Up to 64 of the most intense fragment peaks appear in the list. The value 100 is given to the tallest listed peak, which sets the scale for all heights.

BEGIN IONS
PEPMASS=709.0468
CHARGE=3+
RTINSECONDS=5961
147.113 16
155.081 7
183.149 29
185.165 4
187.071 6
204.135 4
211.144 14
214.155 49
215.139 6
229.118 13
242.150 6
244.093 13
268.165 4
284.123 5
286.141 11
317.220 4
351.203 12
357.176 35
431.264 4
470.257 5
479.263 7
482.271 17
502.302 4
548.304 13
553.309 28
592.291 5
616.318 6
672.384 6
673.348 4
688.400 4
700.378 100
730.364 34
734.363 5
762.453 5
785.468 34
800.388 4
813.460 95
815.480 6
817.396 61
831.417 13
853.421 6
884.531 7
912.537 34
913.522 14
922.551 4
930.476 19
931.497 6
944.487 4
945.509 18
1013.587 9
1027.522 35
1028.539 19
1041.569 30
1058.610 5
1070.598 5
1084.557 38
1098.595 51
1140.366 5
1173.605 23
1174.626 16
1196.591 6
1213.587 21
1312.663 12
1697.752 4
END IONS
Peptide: RIPDAFIVEGPLSGGHQGFK - firm
Intensity explained: 73%
Cleavages seen: 15 of 19
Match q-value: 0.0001
Fragment annotation: [(147.11, "y1"), (351.20, "y3"), (479.26, "y4"), (616.32, "y5"), (673.35, "y6"), (730.36, "y7"), (817.40, "y8"), (930.48, "y9"), (1027.52, "y10"), (1084.56, "y11"), (1213.59, "y12"), (1312.66, "y13"), (482.27, "b4"), (553.31, "b5"), (700.38, "b6"), (813.46, "b7"), (912.54, "b8"), (1041.57, "b9"), (1098.60, "b10"), (357.18, "y7-NH3²⁺"), (672.38, "a6"), (785.47, "a7"), (884.53, "a8"), (1070.60, "a10"), (155.08, "int(GP)"), (183.15, "int(IP-CO)"), (187.07, "int(DA)"), (211.14, "int(IP)"), (229.12, "int(VE)"), (268.17, "int(GPL)"), (284.12, "int(PDA)"), (286.14, "int(VEG)"), (431.26, "int(AFIV)")]

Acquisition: Protein digestion was performed with trypsin.